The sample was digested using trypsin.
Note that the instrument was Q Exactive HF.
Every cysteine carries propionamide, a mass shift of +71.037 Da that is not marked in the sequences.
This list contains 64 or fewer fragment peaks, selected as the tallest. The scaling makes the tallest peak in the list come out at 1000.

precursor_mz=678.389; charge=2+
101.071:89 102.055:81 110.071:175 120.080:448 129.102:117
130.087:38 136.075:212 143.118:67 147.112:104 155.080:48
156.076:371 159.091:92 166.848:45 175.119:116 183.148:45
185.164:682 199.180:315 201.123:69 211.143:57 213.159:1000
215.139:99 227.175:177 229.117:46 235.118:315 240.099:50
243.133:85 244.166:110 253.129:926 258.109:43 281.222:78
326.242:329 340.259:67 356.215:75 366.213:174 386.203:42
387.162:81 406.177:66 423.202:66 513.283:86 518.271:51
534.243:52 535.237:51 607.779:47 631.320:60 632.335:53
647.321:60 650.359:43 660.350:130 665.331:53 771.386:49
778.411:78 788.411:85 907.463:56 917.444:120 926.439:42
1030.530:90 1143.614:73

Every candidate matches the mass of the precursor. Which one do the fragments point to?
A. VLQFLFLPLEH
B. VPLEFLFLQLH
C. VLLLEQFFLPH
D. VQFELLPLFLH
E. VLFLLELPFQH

C, sequence VLLLEQFFLPH. How many b and y ions does each candidate match? 3 for A, 1 for B, 11 for C, 1 for D and 3 for E.

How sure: 99%
Fragment assignments: 101.071 = imm(Q), 102.055 = imm(E), 110.071 = imm(H), 120.080 = imm(F), 156.076 = y(1), 183.148 = int(LP-CO), 185.164 = a(2), 199.180 = int(LL-CO), 211.143 = int(LP), 213.159 = b(2), 215.139 = int(LE-CO), 227.175 = int(LL), 235.118 = y(2)-H2O, 240.099 = int(EQ-H2O), 243.133 = int(LE), 253.129 = y(2), 258.109 = int(EQ), 326.242 = b(3), 340.259 = int(LLL), 356.215 = int(LLE), 366.213 = y(3), 423.202 = int(QFF), 513.283 = y(4), 660.350 = y(5), 771.386 = y(6)-NH3, 788.411 = y(6), 917.444 = y(7), 1030.530 = y(8), 1143.614 = y(9)